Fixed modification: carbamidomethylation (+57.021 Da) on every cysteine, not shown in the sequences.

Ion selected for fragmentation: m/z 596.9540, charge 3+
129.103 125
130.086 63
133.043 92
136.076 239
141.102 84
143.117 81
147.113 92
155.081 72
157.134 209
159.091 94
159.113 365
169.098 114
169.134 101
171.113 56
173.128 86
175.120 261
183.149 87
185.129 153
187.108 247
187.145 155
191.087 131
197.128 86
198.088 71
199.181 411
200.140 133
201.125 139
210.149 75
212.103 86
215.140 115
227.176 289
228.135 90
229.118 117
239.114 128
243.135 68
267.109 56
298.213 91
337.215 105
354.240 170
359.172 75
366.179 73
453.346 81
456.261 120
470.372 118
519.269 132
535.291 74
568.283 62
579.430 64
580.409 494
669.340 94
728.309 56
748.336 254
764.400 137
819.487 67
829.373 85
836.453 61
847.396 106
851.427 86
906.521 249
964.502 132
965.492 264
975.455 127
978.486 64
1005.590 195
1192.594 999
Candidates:
- EHVFGVCLVNDWSAR 90%
Mass error: -0.7 ppm
Intensity explained: 14%
From protein: fumarylacetoacetase (SRIMR7_22005, A0ABY3Z4S6)
Order not shown by the fragments: E1-H2, F4-V6, L8-V9, N10-D11, W12-A14
Peaks accounted for: {"175.120": "y1 +R", "519.269": "y4 +WSA", "748.336": "y6 +ND", "267.109": "b2 +EH", "366.179": "b3 +V", "669.340": "b6 +FGV", "829.373": "b7 +C", "239.114": "a2", "133.043": "imm C(cam)", "159.091": "imm W"}

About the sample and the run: The sample under study is from Streptomyces rimosus subsp. rimosus. Experimental condition: material: cells. Proteins were cut into peptides with trypsin. Mass spectrometer: Q Exactive HF. These are deconvoluted peaks, so an ion of higher charge, the precursor included, can appear at its 1+ m/z.